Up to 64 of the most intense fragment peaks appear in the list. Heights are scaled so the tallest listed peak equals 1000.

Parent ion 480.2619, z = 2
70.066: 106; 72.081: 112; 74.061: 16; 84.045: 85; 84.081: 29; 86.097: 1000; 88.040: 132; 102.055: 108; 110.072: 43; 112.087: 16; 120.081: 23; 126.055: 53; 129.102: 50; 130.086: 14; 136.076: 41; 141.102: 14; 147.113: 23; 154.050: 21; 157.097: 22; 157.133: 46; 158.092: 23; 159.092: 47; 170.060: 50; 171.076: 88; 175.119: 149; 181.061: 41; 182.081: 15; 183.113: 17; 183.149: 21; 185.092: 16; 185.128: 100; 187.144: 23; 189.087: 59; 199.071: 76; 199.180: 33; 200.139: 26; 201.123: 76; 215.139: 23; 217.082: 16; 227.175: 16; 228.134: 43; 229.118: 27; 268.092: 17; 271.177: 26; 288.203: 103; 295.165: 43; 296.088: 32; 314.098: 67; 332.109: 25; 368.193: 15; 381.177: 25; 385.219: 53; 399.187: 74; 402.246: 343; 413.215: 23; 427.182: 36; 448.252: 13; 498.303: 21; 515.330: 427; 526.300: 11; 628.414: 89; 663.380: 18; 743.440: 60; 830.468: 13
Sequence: ESDLLNLR
Certainty: very high
Competing matches: none found
Modifications: none | Molecular formula: C40H70N12O15 | Calculated monoisotopic mass: 958.5084 Da | Precursor mass error: +0.9 ppm | Share of listed intensity explained: 70% | Protein match: Transketolase (tktb, A0A8C4HB22) | Measured neutral mass: 958.509 Da | Order not fixed by the main ion series: none
Interpreted peaks:
70.066: 106 <unassigned>; 72.081: 112 <unassigned>; 74.061: 16 <unassigned>; 84.045: 85 <immonium E-H2O>; 84.081: 29 <unassigned>; 86.097: 1000 <immonium L/I>; 88.040: 132 <immonium D>; 102.055: 108 <a1>; 110.072: 43 <unassigned>; 112.087: 16 <immonium R-NH3>; 120.081: 23 <unassigned>; 126.055: 53 <unassigned>; 129.102: 50 <unassigned>; 130.086: 14 <unassigned>; 136.076: 41 <unassigned>; 141.102: 14 <unassigned>; 147.113: 23 <unassigned>; 154.050: 21 <unassigned>; 157.097: 22 <unassigned>; 157.133: 46 <unassigned>; 158.092: 23 <y1-NH3>; 159.092: 47 <unassigned>; 170.060: 50 <unassigned>; 171.076: 88 <unassigned>; 175.119: 149 <y1>; 181.061: 41 <unassigned>; 182.081: 15 <unassigned>; 183.113: 17 <unassigned>; 183.149: 21 <unassigned>; 185.092: 16 <unassigned>; 185.128: 100 <unassigned>; 187.144: 23 <unassigned>; 189.087: 59 <a2>; 199.071: 76 <b2-H2O>; 199.180: 33 <int(LL-CO)>; 200.139: 26 <int(LN-CO)>; 201.123: 76 <int(DL-CO)>; 215.139: 23 <unassigned>; 217.082: 16 <b2>; 227.175: 16 <int(LL)>; 228.134: 43 <int(LN)>; 229.118: 27 <int(DL)>; 268.092: 17 <unassigned>; 271.177: 26 <y2-NH3>; 288.203: 103 <y2>; 295.165: 43 <unassigned>; 296.088: 32 <unassigned>; 314.098: 67 <b3-H2O>; 332.109: 25 <b3>; 368.193: 15 <unassigned>; 381.177: 25 <unassigned>; 385.219: 53 <y3-NH3>; 399.187: 74 <unassigned>; 402.246: 343 <y3>; 413.215: 23 <unassigned>; 427.182: 36 <b4-H2O>; 448.252: 13 <unassigned>; 498.303: 21 <y4-NH3>; 515.330: 427 <y4>; 526.300: 11 <unassigned>; 628.414: 89 <y5>; 663.380: 18 <unassigned>; 743.440: 60 <y6>; 830.468: 13 <y7>

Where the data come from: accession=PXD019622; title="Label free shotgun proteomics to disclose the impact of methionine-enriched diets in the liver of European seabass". Organism of origin: Dicentrarchus labrax. Experimental condition: material: liver; time: 85 days of feeding. The proteins underwent trypsin digestion. Measurements were performed with Q Exactive as the instrument.